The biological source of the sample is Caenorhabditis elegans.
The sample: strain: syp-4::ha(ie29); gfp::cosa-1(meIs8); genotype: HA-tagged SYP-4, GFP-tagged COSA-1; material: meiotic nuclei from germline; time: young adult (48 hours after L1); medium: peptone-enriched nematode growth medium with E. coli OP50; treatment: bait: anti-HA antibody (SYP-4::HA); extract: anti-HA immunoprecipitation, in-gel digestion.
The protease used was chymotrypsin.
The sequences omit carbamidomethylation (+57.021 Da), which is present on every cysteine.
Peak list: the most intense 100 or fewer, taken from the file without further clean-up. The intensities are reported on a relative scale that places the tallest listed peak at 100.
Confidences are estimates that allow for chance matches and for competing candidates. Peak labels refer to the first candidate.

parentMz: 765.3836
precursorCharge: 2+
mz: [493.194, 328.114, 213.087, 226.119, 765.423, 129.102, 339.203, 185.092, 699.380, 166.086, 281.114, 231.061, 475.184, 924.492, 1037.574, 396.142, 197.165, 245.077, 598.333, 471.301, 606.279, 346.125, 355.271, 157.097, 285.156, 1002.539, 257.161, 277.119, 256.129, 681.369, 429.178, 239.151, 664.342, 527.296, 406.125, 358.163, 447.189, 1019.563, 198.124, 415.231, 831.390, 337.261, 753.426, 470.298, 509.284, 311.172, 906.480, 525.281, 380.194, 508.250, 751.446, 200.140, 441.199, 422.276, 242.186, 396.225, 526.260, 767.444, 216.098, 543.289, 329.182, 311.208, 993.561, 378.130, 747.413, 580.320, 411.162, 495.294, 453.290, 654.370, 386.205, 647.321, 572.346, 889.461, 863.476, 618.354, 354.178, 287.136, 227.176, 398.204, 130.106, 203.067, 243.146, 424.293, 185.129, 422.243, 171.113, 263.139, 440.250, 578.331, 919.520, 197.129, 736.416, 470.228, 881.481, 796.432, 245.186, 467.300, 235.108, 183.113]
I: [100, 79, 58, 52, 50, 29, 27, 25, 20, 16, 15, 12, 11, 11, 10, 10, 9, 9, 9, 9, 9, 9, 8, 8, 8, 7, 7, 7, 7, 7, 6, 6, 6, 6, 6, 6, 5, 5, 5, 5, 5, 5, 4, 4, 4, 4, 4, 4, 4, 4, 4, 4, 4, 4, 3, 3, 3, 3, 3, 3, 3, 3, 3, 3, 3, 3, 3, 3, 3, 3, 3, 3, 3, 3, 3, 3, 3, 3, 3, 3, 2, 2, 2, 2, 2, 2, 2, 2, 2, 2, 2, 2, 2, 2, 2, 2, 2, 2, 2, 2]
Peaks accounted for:
a2: 129.102
a2 iso1: 130.106
b2: 157.097
y1: 166.086
a3: 257.161
y2: 281.114
b3: 285.156
internal-NAT: 287.136
internal-PDD: 328.114
internal-PQI: 339.203
y3-H2O: 378.130
y3: 396.142
b4-NH3: 396.225
internal-ATPQ: 398.204
internal-KNAT: 415.231
internal-TPQI: 440.250
internal-IPDD: 441.199
y4-H2O: 475.184
y4: 493.194
b5-H2O: 509.284
b5: 527.296
b6-H2O: 580.320
b6: 598.333
y5: 606.279
b7-H2O: 681.369
b7: 699.380
b8: 796.432
y7: 831.390
b9-H2O: 906.480
b9: 924.492
b10-H2O: 1019.563
b10: 1037.574
Shortlist:
- GVQKNATPQIPDDF (confidence 99%)
Molecular formula: C67H104N18O23; Matched intensity: 49%; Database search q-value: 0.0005; Taxon: Caenorhabditis elegans; Order not fixed by the main ion series: G1-V2, K4-N5